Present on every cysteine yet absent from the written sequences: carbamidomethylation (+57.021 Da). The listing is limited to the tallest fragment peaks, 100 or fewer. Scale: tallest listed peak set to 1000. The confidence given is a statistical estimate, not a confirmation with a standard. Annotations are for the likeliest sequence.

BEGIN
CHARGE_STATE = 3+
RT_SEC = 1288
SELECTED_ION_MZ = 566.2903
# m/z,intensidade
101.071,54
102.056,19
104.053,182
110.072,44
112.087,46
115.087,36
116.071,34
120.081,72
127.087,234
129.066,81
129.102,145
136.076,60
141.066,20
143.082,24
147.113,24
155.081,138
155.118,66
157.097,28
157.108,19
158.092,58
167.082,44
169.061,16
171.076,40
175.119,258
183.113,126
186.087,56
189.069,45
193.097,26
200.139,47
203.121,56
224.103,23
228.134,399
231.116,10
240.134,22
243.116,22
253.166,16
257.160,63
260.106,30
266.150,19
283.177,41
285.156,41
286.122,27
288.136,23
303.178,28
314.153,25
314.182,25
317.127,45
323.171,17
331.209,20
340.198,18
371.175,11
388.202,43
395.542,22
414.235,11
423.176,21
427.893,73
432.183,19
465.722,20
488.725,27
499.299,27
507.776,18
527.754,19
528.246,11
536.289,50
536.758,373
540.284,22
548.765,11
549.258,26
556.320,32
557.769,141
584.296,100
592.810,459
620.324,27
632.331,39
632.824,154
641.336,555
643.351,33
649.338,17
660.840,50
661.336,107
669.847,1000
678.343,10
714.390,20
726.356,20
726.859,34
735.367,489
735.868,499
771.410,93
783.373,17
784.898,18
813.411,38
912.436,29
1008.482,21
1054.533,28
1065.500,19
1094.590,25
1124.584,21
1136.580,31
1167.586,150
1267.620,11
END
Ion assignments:
- y1, 175.119
- y3, 331.209
- y5, 499.299
- y6, 556.320
- y7, 643.351
- y8, 714.390
- y9, 771.410
- y11++, 507.776
- y12++, 536.289
- y13++, 592.810
- y14++, 641.336
- y15++, 669.847
- y16++, 735.367
- y17++, 784.898
- y18++, 813.411
- b2, 129.066
- b3, 228.134
- b12++, 527.754
- y1-H2O, 157.108
- y1-NH3, 158.092
- y2-NH3, 257.160
- y3-NH3, 314.182
- y12-NH3, 1054.533
- y13-NH3, 1167.586
- y13-NH3++, 584.296
- y14-H2O++, 632.331
- y14-NH3++, 632.824
- y15-H2O++, 660.840
- y15-NH3++, 661.336
- y16-H2O++, 726.356
- y16-NH3++, 726.859
- a2, 101.071
- a3, 200.139
- int. GP-CO, 127.087
- int. GV-CO, 129.102
- int. P[+15.9949]G-CO, 143.082
- int. GP, 155.081
- int. GV, 157.097
- int. P[+15.9949]G, 171.076
- int. MG, 189.069
- int. VM-CO, 203.121
- int. VM, 231.116
- int. MGP, 286.122
- int. GVM, 288.136
- immonium M, 104.053
- immonium R-NH3, 112.087
- y16++ isotope, 735.868
Proposed peptides:
1. AGVMGPP[+15.9949]GSRGASGPAGVR (0.99)
Calculated mass: 1695.8475 Da
Mass error: +0.9 ppm
Species: Homo sapiens

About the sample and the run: Species sampled: Homo sapiens. Sample details: material: normal palmar fascia explant tissue; clinical group: normal (carpal tunnel surgery control). The protein sample was treated with trypsin for digestion. The mass spectrometer was Q Exactive.